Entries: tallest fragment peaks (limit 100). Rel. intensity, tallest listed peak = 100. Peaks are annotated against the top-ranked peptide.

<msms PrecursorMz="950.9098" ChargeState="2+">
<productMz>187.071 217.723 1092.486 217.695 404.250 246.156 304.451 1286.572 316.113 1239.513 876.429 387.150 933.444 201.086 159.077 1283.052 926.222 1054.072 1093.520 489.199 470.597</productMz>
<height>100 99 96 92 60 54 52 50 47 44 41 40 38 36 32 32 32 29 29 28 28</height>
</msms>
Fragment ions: 404.250 y4, 876.429 y8, 187.071 b2, 316.113 b3, 387.150 b4, 159.077 a2
Proposed peptides:
1. GEEAFQM(+15.99)SEVDEESGLK (strong, 90%)
Mods: oxidation on M7 | Formula: C78H121N19O34S | Matched intensity: 30% | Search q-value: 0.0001 | Protein: Zinc finger protein 638 (ZNF638, Q14966) | Residues: 1875-1891 | Precursor neutral mass: 1899.805 Da | Order taken from the database: G1-E2, F5-E9, V10-E13, S14-K17

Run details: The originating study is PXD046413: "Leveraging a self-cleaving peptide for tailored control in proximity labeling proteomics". The sample comes from Homo sapiens. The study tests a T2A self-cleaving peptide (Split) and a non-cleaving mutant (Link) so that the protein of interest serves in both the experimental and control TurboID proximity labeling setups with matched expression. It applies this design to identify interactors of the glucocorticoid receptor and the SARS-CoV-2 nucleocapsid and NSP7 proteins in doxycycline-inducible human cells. Proteolytic enzyme: trypsin. MS instrument: Q Exactive HF. The peak lists were processed by MaxQuant, which moves fragments of known charge to their 1+ m/z.